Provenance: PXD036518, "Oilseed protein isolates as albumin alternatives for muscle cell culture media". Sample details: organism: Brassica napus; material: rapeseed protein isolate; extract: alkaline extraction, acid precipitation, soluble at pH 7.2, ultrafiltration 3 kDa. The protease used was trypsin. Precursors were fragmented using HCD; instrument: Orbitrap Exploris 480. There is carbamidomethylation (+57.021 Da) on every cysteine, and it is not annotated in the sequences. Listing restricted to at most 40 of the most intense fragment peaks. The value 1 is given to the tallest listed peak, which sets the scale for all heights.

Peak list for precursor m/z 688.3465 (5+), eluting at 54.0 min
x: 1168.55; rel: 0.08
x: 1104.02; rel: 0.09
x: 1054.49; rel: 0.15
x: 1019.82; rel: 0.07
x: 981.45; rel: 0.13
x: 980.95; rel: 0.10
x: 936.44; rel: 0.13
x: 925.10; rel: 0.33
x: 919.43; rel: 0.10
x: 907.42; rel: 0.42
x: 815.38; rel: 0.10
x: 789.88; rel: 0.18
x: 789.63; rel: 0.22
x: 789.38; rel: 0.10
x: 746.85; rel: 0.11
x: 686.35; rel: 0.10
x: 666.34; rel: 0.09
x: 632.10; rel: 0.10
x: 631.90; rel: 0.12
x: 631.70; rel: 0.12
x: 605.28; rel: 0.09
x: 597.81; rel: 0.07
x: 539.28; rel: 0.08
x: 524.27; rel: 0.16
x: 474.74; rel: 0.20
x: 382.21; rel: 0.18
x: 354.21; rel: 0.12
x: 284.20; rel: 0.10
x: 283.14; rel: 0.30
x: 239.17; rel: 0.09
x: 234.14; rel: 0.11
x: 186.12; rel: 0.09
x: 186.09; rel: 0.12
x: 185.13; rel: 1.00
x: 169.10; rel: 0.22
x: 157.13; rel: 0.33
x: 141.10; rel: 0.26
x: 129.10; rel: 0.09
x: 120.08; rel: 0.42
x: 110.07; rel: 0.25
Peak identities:
110.07	Imm-H
120.08	Imm-F
129.10	y1-H2O
141.10	int PA-CO
157.13	a2
169.10	int PA
185.13	b2
186.09	int AN
234.14	y2
283.14	int PAN
284.20	b3
382.21	int VPAN
539.28	y5
605.28	y16^3
631.70	y28^5
631.90	y28^5 13C
632.10	y28^5 13C2
666.34	int PGHFQV
686.35	y6
746.85	y13^2
815.38	y14^2
907.42	y16^2
925.10	y24^3
936.44	y8
980.95	y17^2
981.45	y17^2 13C
1054.49	y18^2
1104.02	y19^2
Assignment: IAVPANVPGHFQVFFPSHSGFHQSYFTGFSK - high
Calculated mass: 3436.6782 Da
Precursor mass error: +5.2 ppm
Explained intensity: 79%
Cleavages seen: 13 of 30
Source protein: BnaCnng28630D protein (BnaCnng28630D, A0A078J095)
Species: Brassica napus
Residues the ladder does not order: I1-A2, P4-V7, P8-Q12, P16-S17, S19-Q23, S24-Y25, T27-F29, S30-K31